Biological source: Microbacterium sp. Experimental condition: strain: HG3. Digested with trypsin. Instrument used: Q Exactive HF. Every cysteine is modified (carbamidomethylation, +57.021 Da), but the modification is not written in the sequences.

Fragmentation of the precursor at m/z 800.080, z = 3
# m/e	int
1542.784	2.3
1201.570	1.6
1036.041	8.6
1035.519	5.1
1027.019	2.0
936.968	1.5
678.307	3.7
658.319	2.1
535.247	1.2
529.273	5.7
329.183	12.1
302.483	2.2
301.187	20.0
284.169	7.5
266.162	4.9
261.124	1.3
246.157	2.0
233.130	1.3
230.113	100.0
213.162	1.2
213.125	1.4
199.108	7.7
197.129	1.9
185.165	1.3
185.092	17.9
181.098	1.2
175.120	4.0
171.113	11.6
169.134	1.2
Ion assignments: 284.169 y2, 529.273 y5, 658.319 y6, 1035.519 y18²⁺, 230.113 b3, 329.183 b4, 266.162 y2-H2O, 1027.019 y18-NH3²⁺, 301.187 a4, 169.134 int VP-CO, 171.113 int AV, 181.098 int PT-H2O, 185.165 int VL-CO, 197.129 int VP, 199.108 int PT, 213.162 int VL, 233.130 int PY-CO, 261.124 int PY
Top candidate: SAAVPTPYEDLLRDVLESGTHK
Posterior probability: 0.60
Other contenders: -